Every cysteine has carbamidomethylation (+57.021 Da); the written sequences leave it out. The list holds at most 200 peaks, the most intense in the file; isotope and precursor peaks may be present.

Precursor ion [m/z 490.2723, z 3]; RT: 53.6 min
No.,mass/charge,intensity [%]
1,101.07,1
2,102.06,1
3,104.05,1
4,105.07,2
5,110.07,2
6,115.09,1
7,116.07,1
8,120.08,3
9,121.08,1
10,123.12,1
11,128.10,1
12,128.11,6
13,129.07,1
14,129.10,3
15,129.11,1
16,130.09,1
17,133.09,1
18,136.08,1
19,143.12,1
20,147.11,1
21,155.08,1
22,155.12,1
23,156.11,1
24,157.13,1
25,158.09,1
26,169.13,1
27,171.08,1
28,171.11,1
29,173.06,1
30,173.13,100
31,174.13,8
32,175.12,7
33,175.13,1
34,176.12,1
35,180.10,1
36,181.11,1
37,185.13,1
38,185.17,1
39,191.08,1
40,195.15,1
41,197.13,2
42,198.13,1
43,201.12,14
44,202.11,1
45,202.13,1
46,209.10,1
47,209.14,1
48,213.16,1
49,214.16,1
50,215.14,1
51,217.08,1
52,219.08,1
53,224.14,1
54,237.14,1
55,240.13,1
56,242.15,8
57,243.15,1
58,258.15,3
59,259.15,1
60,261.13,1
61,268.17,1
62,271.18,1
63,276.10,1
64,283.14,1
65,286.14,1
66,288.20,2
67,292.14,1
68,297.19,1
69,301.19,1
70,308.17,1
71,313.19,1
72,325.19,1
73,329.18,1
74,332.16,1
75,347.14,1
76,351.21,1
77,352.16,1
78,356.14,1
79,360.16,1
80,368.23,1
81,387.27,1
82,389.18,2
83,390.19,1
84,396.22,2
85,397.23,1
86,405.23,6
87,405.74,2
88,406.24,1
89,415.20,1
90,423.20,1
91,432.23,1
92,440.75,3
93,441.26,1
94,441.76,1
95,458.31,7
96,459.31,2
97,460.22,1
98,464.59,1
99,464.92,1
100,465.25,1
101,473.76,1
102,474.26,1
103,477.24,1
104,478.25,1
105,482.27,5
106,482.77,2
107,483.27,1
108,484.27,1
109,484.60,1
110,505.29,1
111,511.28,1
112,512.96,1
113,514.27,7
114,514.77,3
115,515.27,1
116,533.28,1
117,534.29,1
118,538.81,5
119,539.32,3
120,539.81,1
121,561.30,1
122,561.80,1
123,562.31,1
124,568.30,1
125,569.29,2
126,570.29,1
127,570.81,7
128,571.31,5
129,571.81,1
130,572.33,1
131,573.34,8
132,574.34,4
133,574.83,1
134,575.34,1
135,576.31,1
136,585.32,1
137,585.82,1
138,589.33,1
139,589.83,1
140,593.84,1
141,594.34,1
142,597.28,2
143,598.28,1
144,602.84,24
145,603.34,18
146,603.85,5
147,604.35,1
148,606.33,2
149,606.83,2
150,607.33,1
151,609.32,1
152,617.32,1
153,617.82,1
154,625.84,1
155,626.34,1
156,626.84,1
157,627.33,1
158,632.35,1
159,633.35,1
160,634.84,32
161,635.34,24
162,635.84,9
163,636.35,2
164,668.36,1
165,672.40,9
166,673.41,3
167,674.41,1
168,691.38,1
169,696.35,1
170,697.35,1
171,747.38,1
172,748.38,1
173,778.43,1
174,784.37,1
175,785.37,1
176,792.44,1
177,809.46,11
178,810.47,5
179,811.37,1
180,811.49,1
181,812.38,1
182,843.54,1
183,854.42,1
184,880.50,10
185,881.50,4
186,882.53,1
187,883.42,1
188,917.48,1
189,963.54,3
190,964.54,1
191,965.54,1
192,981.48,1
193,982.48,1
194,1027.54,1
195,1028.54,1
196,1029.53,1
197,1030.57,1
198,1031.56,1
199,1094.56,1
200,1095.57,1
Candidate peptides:
  SIGALM[Oxidation]AHVDAVIR, very high
PTMs: oxidation on M6
Molecular formula: C63H109N19O19S
Monoisotopic mass: 1467.7868 Da
From protein: Prolyl hydroxylase EGLN2 (EGLN2, Q96KS0)
Location: 252-265
Marked peaks: 175.12 = y1, 288.20 = y2, 387.27 = y3, 458.31 = y4, 573.34 = y5, 672.40 = y6, 809.46 = y7, 405.23 = y7^2, 880.50 = y8, 440.75 = y8^2, 1027.54 = y9, 514.27 = y9^2, 570.81 = y10^2, 606.33 = y11^2, 634.84 = y12^2, 691.38 = y13^2, 201.12 = b2, 258.15 = b3, 329.18 = b4, 158.09 = y1-NH3, 271.18 = y2-NH3, 792.44 = y7-NH3, 963.54 = y9-CH4SO, 482.27 = y9-CH4SO^2, 538.81 = y10-CH4SO^2, 574.34 = y11-CH4SO^2, 602.84 = y12-CH4SO^2, 625.84 = y12-H2O^2, 240.13 = b3-H2O, 173.13 = a2, 301.19 = a4, 484.27 = precursor-H2O^3, 101.07 = int GA-CO, 129.07 = int GA, 143.12 = int IG-CO, 157.13 = int AL-CO, 171.11 = int IG, 181.11 = int AH-CO, 185.13 = int AL, 185.17 = int VI-CO, 191.08 = int M[Oxidation]A-CO, 209.10 = int AH, 209.14 = int HV-CO, 213.16 = int VI, 219.08 = int M[Oxidation]A, 237.14 = int HV, 242.15 = int IGA, 261.13 = int LM[Oxidation], 286.14 = int VDA, 308.17 = int AHV, 332.16 = int ALM[Oxidation], 352.16 = int HVD, 356.14 = int M[Oxidation]AH, 389.18 = int GALM[Oxidation], 423.20 = int AHVD, 104.05 = imm. M, 110.07 = imm. H, 174.13 = a2+i, 175.13 = a2+2i, 176.12 = y1+i, 202.13 = b2+i, 243.15 = int IGA+i, 259.15 = b3+i, 390.19 = int GALM[Oxidation]+i, 405.74 = y7^2+i, 406.24 = y7^2+2i, 441.26 = y8^2+i, 441.76 = y8^2+2i, 459.31 = y4+i, 482.77 = y9-CH4SO^2+i, 483.27 = y9-CH4SO^2+2i, 484.60 = precursor-H2O^3+i, 514.77 = y9^2+i, 515.27 = y9^2+2i, 539.32 = y10-CH4SO^2+i, 539.81 = y10-CH4SO^2+2i, 571.31 = y10^2+i, 571.81 = y10^2+2i, 574.83 = y11-CH4SO^2+i, 575.34 = y11-CH4SO^2+2i, 603.34 = y12-CH4SO^2+i, 603.85 = y12-CH4SO^2+2i, 604.35 = y12-CH4SO^2+3i, 606.83 = y11^2+i, 607.33 = y11^2+2i, 626.34 = y12-H2O^2+i, 626.84 = y12-H2O^2+2i, 635.34 = y12^2+i, 635.84 = y12^2+2i, 636.35 = y12^2+3i, 673.41 = y6+i, 674.41 = y6+2i, 810.47 = y7+i, 881.50 = y8+i, 964.54 = y9-CH4SO+i, 965.54 = y9-CH4SO+2i, 1028.54 = y9+i, 1029.53 = y9+2i

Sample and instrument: In terms of species, the sample is from Homo sapiens. Experimental condition: strain: HEK293T; medium: DMEM with 10% fetal calf serum and 2 mM glutamine; method: Q Exactive, HCD, label-free. Protease used: trypsin. Method used for fragmentation: HCD.